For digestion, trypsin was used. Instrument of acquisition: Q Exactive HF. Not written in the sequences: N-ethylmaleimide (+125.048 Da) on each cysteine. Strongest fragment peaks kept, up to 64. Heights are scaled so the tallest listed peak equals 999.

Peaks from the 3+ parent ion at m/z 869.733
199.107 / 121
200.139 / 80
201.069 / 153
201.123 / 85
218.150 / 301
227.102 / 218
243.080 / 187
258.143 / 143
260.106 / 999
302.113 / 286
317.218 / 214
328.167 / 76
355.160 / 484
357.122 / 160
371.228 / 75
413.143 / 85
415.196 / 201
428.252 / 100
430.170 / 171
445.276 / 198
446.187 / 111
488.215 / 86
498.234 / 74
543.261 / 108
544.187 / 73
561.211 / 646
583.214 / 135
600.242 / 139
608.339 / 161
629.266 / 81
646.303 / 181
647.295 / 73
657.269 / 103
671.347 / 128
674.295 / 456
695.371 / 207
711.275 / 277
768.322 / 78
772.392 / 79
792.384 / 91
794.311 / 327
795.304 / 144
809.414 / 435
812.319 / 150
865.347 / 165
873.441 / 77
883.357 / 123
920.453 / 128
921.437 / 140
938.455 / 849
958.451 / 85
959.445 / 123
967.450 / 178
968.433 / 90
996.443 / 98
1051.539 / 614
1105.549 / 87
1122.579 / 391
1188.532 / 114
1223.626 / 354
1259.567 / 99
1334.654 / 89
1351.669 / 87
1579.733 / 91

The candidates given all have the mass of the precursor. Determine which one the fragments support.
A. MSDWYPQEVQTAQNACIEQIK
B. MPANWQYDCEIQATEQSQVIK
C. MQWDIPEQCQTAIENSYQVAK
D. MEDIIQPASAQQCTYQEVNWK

Answer C: MQWDIPEQCQTAIENSYQVAK. Matched b and y ions: 0 for A, 0 for B, 16 for C and 0 for D.

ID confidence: secure
Fragment ions: internal-PE-CO at 199.107 | y2-H2O at 200.139 | y2-NH3 at 201.123 | y2 at 218.150 | internal-PE at 227.102 | b2-NH3 at 243.080 | b2 at 260.106 | internal-WD at 302.113 | y3 at 317.218 | internal-PEQ at 355.160 | internal-QC at 357.122 | internal-WDI at 415.196 | y4-NH3 at 428.252 | internal-QWD at 430.170 | y4 at 445.276 | b3 at 446.187 | b4-NH3 at 544.187 | b4 at 561.211 | internal-PEQC at 583.214 | y5 at 608.339 | a5 at 646.303 | b5-NH3 at 657.269 | b5 at 674.295 | y6 at 695.371 | internal-PEQCQ at 711.275 | y7-NH3 at 792.384 | y7 at 809.414 | internal-PEQCQT at 812.319 | b7-NH3 at 883.357 | y8-H2O at 920.453 | y8-NH3 at 921.437 | y8 at 938.455 | y16-H2O 2+ at 958.451 | y16 2+ at 967.450 | y9 at 1051.539 | y10-NH3 at 1105.549 | y10 at 1122.579 | y11 at 1223.626 | y12-NH3 at 1334.654 | y13 at 1579.733